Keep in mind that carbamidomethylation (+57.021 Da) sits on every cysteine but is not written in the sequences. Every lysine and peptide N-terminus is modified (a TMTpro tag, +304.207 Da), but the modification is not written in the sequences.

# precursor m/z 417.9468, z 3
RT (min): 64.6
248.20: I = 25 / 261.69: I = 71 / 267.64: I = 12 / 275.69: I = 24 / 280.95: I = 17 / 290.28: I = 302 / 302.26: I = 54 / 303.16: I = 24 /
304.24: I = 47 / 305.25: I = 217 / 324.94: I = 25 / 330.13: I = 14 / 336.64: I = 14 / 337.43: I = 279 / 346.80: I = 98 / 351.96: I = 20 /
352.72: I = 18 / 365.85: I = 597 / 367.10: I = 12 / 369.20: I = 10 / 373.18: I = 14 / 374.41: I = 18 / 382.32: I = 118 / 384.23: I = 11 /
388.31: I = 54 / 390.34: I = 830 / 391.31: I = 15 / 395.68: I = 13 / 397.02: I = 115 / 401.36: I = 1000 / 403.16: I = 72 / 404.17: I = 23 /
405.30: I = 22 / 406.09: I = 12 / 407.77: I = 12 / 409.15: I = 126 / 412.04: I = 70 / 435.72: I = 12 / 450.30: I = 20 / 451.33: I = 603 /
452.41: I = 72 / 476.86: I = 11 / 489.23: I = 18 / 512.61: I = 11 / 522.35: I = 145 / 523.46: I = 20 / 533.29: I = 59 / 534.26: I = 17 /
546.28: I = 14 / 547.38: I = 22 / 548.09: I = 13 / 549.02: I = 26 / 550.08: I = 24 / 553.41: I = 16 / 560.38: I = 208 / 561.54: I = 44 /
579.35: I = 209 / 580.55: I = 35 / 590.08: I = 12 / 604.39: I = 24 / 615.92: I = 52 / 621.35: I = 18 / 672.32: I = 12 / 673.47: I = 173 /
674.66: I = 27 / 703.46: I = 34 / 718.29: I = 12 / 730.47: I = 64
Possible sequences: {"ALAIGAK": 0.65, "ALALGAK": 0.35}
Observed mass: 1250.819 Da
Explained peaks (first sequence): 261.69 y2 2+ | 290.28 y3 2+ | 337.43 b4 2+ | 346.80 y4 2+ | 365.85 b5 2+ | 382.32 y5 2+ | 401.36 b6 2+ | 451.33 y1 | 452.41 y1 iso1 | 522.35 y2 | 523.46 y2 iso1 | 560.38 b3 | 561.54 b3 iso1 | 579.35 y3 | 673.47 b4 | 674.66 b4 iso1 | 730.47 b5

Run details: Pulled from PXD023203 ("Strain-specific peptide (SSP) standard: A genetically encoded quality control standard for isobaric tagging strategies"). This one is from Mus musculus. The sample: material: liver; mixed channels: liver from 8 mouse strains (129S1/SvImJ, A/J, C57BL/6J, CAST/EiJ, NOD/ShiLtJ, NZO/HlLtJ, PWK/PhJ, WSB/EiJ). Digestion: trypsin. Mass spectrometer: Orbitrap Eclipse. Fragmentation method: CID. Fragments were measured at unit resolution, so match them within 0.5 m/z.